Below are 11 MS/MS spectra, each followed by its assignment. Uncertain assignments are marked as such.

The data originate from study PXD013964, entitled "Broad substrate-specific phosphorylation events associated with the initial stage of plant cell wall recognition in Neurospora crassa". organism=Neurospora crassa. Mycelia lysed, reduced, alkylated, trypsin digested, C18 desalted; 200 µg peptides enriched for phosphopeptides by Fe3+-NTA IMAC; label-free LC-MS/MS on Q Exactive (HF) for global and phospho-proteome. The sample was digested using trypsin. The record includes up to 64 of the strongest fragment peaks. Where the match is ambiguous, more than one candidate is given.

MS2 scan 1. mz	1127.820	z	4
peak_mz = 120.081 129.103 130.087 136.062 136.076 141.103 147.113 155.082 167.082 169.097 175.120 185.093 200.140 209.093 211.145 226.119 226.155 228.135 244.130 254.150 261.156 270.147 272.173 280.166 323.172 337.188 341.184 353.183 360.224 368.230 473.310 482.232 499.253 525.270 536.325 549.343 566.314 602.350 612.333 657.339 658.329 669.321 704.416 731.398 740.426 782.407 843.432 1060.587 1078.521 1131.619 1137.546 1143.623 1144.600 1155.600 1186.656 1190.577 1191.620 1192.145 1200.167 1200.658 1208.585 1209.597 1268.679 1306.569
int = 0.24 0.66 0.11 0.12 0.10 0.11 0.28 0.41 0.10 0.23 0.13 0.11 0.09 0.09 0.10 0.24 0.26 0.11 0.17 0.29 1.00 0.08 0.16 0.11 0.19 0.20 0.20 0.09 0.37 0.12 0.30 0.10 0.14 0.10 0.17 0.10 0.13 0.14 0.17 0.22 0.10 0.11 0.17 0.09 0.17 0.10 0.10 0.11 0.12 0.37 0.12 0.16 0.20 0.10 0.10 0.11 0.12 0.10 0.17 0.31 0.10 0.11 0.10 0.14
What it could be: no confident match

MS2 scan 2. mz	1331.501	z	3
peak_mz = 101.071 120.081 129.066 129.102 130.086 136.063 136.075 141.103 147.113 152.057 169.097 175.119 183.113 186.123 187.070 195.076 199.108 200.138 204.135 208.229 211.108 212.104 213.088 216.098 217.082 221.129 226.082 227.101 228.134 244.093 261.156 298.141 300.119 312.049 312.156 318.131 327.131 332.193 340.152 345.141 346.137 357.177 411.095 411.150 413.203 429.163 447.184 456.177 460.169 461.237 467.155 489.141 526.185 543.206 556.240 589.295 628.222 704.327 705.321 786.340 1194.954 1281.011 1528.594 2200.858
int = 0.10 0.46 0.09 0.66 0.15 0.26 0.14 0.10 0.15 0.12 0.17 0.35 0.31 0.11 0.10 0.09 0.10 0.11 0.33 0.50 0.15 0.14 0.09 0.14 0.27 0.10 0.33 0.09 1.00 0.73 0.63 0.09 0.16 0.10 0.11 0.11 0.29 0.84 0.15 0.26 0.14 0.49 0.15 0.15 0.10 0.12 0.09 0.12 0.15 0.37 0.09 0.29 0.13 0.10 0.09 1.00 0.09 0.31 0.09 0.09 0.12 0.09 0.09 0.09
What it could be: no reliable match

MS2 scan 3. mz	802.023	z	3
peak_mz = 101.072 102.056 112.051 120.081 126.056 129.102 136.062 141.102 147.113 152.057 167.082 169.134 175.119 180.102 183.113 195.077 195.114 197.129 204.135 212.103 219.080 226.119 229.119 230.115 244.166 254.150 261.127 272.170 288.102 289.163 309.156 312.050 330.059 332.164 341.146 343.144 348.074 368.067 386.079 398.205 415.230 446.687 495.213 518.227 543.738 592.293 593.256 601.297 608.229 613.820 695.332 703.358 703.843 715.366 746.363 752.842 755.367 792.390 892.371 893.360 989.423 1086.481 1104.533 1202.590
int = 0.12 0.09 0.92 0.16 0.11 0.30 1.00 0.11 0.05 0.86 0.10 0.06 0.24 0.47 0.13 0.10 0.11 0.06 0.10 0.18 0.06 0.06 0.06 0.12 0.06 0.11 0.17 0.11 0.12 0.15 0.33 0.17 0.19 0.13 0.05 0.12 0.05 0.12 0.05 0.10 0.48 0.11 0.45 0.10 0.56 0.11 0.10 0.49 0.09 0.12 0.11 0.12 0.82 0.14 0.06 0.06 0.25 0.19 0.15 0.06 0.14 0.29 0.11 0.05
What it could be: unknown

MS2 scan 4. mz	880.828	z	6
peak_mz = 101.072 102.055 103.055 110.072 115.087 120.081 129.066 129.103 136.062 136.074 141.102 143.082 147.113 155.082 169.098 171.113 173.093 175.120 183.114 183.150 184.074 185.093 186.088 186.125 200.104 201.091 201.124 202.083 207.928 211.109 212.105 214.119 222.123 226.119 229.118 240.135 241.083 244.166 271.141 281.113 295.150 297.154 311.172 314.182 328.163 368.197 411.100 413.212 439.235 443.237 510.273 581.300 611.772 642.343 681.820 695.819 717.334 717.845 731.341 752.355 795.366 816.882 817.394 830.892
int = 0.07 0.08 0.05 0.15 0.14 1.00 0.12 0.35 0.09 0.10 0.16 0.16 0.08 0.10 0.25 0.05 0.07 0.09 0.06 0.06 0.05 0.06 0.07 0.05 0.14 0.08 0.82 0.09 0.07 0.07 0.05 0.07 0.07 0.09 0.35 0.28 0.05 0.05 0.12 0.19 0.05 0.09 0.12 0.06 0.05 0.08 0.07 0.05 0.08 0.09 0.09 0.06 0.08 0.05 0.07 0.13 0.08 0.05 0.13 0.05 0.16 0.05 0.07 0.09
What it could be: unidentified

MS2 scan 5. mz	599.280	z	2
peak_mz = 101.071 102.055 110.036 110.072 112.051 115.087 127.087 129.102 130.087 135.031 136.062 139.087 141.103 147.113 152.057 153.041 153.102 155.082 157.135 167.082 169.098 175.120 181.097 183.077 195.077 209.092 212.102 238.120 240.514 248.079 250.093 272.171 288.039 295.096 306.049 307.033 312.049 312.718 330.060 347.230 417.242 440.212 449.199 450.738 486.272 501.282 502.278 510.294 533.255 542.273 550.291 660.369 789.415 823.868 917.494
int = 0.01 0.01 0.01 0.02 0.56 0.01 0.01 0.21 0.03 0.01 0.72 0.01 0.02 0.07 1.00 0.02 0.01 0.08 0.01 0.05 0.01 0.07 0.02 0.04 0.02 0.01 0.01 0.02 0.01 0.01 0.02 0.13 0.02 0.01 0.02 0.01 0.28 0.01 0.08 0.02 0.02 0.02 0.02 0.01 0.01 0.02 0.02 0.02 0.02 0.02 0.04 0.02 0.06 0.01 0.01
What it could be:
#1 (+42.01)-S(+79.97)AKENAQSLK | 0.90
Chemical formula: C46H81N14O21P
Labelled peaks:
ion	m/z
y1+	147.11
y3+	347.23
y6+	660.37
y7+	789.42
y1-H2O+	129.10
y1-NH3+	130.09
b2-H3PO4+	183.08
b4-H3PO4+	440.21
precursor-H3PO4++	550.29
Q immonium	101.07
E immonium	102.06

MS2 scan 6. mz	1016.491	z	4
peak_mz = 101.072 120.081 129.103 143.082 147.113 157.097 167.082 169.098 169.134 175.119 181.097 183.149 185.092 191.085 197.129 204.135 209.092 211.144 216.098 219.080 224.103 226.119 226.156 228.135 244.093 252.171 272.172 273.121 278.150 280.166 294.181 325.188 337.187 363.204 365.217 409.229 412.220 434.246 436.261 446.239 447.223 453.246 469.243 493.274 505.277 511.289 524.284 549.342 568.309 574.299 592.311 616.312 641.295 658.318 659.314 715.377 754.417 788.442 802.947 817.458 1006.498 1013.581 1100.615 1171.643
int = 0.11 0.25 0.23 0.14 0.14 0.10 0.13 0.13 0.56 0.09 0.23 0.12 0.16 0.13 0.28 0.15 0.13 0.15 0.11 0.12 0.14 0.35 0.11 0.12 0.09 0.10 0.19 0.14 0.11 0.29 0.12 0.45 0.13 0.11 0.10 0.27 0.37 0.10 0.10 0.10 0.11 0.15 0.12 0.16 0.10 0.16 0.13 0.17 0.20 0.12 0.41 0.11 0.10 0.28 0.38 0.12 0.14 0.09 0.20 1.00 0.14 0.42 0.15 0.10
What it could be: no reliable match

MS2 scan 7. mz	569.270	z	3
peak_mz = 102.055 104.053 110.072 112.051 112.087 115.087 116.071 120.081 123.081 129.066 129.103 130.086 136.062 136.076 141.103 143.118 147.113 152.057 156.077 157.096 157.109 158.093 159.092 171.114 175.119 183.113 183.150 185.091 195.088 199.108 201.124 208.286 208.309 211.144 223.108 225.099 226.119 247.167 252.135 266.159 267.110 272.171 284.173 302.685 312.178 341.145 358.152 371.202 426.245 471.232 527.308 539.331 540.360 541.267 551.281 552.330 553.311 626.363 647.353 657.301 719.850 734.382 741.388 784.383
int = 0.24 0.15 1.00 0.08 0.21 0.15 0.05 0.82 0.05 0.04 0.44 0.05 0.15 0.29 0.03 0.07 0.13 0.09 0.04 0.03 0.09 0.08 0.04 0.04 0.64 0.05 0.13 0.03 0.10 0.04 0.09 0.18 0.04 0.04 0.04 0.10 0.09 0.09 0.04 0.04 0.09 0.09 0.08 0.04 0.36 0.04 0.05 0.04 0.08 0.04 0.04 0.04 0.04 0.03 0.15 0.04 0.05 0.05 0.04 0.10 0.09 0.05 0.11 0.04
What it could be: no reliable match

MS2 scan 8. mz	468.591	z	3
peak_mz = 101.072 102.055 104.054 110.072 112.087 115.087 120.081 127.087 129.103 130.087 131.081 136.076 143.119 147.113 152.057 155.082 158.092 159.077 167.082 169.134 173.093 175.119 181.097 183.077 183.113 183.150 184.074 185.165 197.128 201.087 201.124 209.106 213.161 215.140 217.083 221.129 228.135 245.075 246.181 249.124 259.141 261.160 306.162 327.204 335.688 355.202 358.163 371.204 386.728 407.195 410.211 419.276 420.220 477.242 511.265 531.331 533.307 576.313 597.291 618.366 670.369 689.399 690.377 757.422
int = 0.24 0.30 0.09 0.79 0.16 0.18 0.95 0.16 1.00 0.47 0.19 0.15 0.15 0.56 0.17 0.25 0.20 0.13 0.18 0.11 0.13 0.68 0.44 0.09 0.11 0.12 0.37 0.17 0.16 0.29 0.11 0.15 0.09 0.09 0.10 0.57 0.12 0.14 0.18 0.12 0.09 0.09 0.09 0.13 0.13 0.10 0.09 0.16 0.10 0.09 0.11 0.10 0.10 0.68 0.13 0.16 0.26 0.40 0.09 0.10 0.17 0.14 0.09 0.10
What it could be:
#1 SAVDEIVLVGGSTR with an M+1 precursor | 0.90
Chemical formula: C59H103N17O22
Labelled peaks:
ion	m/z
y1+	175.12
y4+	420.22
y5+	477.24
y6+	576.31
y7+	689.40
b2+	159.08
y1-NH3+	158.09
y2-NH3+	259.14
b6-H2O+	597.29
a2+	131.08
E immonium	102.06
R-NH3 immonium	112.09

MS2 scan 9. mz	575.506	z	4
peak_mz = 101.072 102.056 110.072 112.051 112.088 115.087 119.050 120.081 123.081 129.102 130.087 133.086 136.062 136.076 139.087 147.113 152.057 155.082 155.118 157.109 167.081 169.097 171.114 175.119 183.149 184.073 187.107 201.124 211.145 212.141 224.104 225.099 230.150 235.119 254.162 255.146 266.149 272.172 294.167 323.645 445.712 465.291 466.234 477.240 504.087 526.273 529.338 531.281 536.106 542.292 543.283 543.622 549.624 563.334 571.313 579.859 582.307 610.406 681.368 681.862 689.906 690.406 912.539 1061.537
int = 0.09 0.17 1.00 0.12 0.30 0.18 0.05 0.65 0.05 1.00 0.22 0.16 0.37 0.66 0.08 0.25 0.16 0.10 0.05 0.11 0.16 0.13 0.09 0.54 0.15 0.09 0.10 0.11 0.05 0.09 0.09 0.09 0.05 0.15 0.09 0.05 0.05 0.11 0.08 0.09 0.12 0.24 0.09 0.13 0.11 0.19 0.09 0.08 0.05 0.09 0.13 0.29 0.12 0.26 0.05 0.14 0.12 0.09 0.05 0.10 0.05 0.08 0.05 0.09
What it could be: unknown

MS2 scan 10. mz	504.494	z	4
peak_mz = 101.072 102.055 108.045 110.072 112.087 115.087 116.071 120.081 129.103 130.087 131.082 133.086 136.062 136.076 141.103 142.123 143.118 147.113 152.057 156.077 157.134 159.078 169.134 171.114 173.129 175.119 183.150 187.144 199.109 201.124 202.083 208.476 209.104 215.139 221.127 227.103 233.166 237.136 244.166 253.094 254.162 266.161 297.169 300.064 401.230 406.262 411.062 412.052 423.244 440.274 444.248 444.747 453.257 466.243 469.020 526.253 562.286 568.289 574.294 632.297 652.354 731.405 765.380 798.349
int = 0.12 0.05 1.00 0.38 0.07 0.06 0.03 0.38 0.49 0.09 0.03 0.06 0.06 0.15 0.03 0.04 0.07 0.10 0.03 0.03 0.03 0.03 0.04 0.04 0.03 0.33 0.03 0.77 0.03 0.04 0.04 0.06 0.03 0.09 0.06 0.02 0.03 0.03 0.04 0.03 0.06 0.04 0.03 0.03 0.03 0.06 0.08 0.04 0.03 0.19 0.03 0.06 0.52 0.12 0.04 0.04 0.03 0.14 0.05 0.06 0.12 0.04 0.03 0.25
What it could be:
#1 TLS(+79.97)NANDRGTPRPDHKR | 0.35
#2 TLSNANDRGT(+79.97)PRPDHKR | 0.30
#3 something unlisted | 0.35
The site of the modification is ambiguous.
Labelled peaks (top candidate):
ion	m/z
y1+	175.12
y3+	440.27
y5+	652.35
y7++	453.26
b2+	215.14
y3-NH3+	423.24
y7-H2O++	444.25
y7-NH3++	444.75
a2+	187.14
int. PRPD	466.24
H immonium	110.07
R-NH3 immonium	112.09

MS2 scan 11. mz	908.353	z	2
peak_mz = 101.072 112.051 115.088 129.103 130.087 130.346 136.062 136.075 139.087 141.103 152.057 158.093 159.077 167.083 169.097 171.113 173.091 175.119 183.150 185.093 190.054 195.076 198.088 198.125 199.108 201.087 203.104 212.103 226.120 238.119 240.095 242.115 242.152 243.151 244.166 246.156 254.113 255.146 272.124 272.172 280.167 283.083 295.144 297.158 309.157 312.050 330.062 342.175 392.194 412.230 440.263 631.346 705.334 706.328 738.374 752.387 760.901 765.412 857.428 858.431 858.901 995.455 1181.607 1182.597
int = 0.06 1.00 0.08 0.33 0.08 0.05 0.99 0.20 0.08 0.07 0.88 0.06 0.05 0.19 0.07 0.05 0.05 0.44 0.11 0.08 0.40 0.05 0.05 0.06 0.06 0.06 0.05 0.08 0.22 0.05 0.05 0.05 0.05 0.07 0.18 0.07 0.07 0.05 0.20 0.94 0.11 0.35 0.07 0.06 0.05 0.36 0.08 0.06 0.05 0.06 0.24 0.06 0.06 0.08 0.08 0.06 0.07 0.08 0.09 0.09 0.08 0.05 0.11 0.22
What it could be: no reliable match